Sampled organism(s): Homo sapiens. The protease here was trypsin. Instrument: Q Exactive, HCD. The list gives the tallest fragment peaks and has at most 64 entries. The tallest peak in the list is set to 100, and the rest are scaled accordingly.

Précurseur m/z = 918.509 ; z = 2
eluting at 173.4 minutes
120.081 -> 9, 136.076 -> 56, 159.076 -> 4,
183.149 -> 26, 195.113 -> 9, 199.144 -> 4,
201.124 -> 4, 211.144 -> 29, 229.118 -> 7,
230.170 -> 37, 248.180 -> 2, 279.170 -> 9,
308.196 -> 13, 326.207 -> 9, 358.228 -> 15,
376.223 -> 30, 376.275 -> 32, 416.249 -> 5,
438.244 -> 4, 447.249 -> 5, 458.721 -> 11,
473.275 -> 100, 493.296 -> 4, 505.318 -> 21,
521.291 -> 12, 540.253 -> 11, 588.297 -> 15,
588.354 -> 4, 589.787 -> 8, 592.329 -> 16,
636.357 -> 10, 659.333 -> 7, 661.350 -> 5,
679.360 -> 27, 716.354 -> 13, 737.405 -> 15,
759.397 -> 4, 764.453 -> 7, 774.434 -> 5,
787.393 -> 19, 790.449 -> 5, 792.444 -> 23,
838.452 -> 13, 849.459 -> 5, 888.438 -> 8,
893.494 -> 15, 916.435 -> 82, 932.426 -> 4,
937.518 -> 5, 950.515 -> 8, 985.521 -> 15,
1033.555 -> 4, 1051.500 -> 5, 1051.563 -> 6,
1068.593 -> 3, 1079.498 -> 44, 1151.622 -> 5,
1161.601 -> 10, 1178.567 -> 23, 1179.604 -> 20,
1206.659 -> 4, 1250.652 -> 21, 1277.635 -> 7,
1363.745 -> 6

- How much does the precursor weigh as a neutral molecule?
  Taking the proton mass 1.00728 off the m/z and then multiplying by 2 gives 1835.003 Da.

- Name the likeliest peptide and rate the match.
  (+229.16)-QYASLTGTQALPPLF
Confidence: 0.99
Also possible: none

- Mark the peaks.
  y2: 279.170
y3: 376.223
y4: 473.275
b1: 358.228
b2: 521.291
b3: 592.329
b4: 679.360
b5: 792.444
b6: 893.494
b7: 950.515
b8: 1051.563
b10: 1250.652
b11: 1363.745
b4-18: 661.350
b5-18: 774.434
b8-18: 1033.555
b9-18: 1161.601
a2: 493.296
a5: 764.453
internal-AS: 159.076
internal-LP-28: 183.149
internal-PP: 195.113
internal-SL: 201.124
internal-LP: 211.144
internal-LPP: 308.196
immonium F: 120.081
immonium Y: 136.076
cleaved tag: 230.170